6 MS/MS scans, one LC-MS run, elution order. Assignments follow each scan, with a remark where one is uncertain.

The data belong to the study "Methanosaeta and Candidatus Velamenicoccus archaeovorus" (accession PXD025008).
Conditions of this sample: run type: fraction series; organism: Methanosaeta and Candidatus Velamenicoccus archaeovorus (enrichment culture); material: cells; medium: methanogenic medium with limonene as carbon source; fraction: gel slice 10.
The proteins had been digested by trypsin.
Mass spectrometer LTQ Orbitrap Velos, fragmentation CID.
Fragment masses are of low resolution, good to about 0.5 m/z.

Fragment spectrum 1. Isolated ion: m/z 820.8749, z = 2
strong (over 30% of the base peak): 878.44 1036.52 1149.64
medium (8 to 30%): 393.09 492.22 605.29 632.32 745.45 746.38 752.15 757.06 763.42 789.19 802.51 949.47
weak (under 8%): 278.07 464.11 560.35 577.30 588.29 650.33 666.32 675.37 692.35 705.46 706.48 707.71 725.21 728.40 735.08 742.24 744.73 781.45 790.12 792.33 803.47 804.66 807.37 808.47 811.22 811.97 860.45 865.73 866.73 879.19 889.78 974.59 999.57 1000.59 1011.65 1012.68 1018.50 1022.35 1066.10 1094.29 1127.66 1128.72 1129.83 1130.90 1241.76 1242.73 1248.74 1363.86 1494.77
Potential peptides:
#1 NYDVISAPN(deam)GEEGFK, probability 0.85
#2 another sequence or form, probability 0.15
Elemental formula: C72H105N17O27; Calculated monoisotopic mass: 1639.7366 Da; Precursor error: -0.8 ppm; Intensity explained: 60%; Cleavages seen: 9 of 14; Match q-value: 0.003
Peak annotations: {"b2": 278.07, "b3": 393.09, "b4": 492.22, "a5": 577.30, "b5-NH3": 588.29, "b5": 605.29, "y6": 666.32, "b6-NH3": 675.37, "b6": 692.35, "b7-H2O": 745.45, "b7": 763.42, "y7": 781.45, "p-H2O++": 811.97, "y8": 878.44, "y9": 949.47, "y10-H2O": 1018.50, "y10": 1036.52, "y11": 1149.64, "y12": 1248.74, "b14": 1494.77}

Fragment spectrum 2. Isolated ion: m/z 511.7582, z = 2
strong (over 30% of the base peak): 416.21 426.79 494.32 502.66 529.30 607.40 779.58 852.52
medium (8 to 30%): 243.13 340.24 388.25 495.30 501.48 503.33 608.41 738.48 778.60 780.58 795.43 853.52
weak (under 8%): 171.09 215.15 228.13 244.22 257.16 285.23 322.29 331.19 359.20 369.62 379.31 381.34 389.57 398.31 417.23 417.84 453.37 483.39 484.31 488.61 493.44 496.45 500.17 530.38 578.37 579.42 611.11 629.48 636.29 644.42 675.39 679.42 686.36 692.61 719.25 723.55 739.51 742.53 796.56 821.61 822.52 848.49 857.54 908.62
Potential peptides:
#1 GLGGMLN(deam)GFR, probability 0.99
Elemental formula: C44H71N13O13S; Calculated monoisotopic mass: 1021.5015 Da; Precursor error: +0.3 ppm; Intensity explained: 71%; Cleavages seen: 8 of 9; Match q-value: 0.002
Peak annotations: {"b2": 171.09, "b3": 228.13, "a4": 257.16, "b4": 285.23, "y2": 322.29, "y3": 379.31, "a5": 388.25, "b5": 416.21, "b5 iso1": 417.23, "y8++": 426.79, "y4": 494.32, "y4 iso1": 495.30, "p-H2O++": 502.66, "b6": 529.30, "b6 iso1": 530.38, "y5": 607.40, "y5 iso1": 608.41, "b7": 644.42, "y6": 738.48, "y6 iso1": 739.51, "y7": 795.43, "y7 iso1": 796.56, "b9": 848.49, "y8": 852.52, "y8 iso1": 853.52}

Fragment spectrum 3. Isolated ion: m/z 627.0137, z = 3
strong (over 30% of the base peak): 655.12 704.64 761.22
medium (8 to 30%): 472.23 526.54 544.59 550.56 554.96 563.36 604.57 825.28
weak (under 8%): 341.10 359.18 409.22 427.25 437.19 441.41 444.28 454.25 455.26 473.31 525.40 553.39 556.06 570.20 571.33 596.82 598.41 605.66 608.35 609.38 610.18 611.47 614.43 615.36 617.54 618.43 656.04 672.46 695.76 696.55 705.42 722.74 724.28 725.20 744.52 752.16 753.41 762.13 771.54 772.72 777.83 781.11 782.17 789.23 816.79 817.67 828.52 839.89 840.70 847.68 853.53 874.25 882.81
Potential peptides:
#1 N(deam)DQIVTVGGIHGTIINVK, probability 0.90
#2 NDQ(deam)IVTVGGIHGTIINVK, probability 0.10
Elemental formula: C82H139N23O27; Calculated monoisotopic mass: 1878.0211 Da; Precursor error: -1.0 ppm; Intensity explained: 73%; Cleavages seen: 8 of 17; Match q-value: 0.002
Peak annotations, assuming the first: {"b3": 359.18, "b4-H2O": 454.25, "b4": 472.23, "y10++": 526.54, "y16-H2O+++": 544.59, "y16+++": 550.56, "b5-H2O": 553.39, "y11++": 554.96, "b5": 571.33, "b12++": 596.82, "y12++": 604.57, "y13++": 655.12, "b6": 672.46, "y14++": 704.64, "b7-H2O": 753.41, "y15++": 761.22, "b7": 771.54, "b7 iso1": 772.72, "y16++": 825.28, "b8": 828.52}

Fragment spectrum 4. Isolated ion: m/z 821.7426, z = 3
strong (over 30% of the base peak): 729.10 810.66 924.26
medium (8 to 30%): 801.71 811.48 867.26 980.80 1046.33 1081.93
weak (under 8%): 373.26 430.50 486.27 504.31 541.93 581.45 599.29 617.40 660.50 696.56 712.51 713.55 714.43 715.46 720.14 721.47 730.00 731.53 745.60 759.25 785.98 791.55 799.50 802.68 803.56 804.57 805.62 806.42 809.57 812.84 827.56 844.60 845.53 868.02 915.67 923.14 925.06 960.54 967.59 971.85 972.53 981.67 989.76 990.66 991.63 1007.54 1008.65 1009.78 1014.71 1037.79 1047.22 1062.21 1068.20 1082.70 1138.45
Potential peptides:
#1 TSLAMLNIYPYNN(deam)GHIMVAPSR, probability 0.90
Elemental formula: C109H171N29O32S2; Calculated monoisotopic mass: 2462.2086 Da; Precursor error: -1.1 ppm; Intensity explained: 71%; Cleavages seen: 8 of 21; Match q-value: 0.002
Peak annotations: {"b6": 617.40, "b7-H2O": 713.55, "b7-NH3": 714.43, "b7-NH3 iso1": 715.46, "y13++": 729.10, "b7": 731.53, "y14-H2O++": 801.71, "y14++": 810.66, "b8-NH3": 827.56, "b8": 844.60, "b8 iso1": 845.53, "y15++": 867.26, "y16++": 924.26, "y9": 967.59, "y17++": 980.80, "b9-NH3": 990.66, "b9-NH3 iso1": 991.63, "b9": 1007.54, "b9 iso1": 1008.65, "y18++": 1046.33, "y19++": 1081.93}

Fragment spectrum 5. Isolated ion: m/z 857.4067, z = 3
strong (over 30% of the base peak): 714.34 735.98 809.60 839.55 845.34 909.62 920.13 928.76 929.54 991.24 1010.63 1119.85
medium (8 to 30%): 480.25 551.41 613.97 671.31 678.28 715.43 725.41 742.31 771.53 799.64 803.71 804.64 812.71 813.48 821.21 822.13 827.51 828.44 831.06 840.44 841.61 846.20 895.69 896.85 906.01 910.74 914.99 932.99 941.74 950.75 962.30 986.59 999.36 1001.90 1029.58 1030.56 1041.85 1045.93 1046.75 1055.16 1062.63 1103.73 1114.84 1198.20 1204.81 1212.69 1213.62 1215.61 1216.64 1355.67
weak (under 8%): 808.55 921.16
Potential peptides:
#1 NN(deam)LQEAAAGENLEWTTLYADFAK, probability 0.45
#2 N(deam)NLQEAAAGENLEWTTLYADFAK, probability 0.30
#3 NNLQ(deam)EAAAGENLEWTTLYADFAK, probability 0.15
Peak annotations, assuming the first: {"y4": 480.25, "y5": 551.41, "b12++": 613.97, "b6": 671.31, "b13++": 678.28, "y6": 714.34, "y6 iso1": 715.43, "b7-NH3": 725.41, "b7": 742.31, "b14++": 771.53, "b8": 813.48, "b15++": 822.13, "y7": 827.51, "y7 iso1": 828.44, "y16++": 914.99, "b17-H2O++": 920.13, "b17++ or y8": 928.76, "y17++": 950.75, "b18++": 1010.63, "y9": 1029.58, "y9 iso1": 1030.56, "b20++": 1103.73, "y20++": 1114.84, "b22++": 1212.69, "y10": 1215.61, "y10 iso1": 1216.64, "b13": 1355.67}

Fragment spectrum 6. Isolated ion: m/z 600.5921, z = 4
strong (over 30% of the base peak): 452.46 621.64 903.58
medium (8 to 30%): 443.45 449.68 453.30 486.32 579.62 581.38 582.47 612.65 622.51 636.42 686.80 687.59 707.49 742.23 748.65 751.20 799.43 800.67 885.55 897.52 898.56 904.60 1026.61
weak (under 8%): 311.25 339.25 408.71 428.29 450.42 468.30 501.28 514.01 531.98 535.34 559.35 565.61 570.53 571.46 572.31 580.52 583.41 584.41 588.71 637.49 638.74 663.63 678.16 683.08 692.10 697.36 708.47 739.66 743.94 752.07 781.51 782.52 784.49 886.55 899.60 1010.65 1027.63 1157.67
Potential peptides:
#1 GLDSLLSIVQMPAGIPVATFAIGK at M+1, probability 0.90
Elemental formula: C110H184N26O31S; Calculated monoisotopic mass: 2397.3342 Da; Intensity explained: 61%; Cleavages seen: 10 of 23; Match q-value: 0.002
Peak annotations: {"y9++": 452.46, "b5-H2O": 468.30, "b5": 486.32, "y5": 535.34, "b6-H2O": 581.38, "y13-H2O++": 612.65, "y13++": 621.64, "y6": 636.42, "y6 iso1": 637.49, "y14++": 686.80, "b14++": 692.10, "y7": 707.49, "y7 iso1": 708.47, "b15++": 748.65, "y15++": 751.20, "b8-H2O": 781.51, "b8-H2O iso1": 782.52, "b8": 799.43, "y9-H2O": 885.55, "y9": 903.58, "y9 iso1": 904.60, "b10": 1026.61, "b10 iso1": 1027.63, "b11": 1157.67}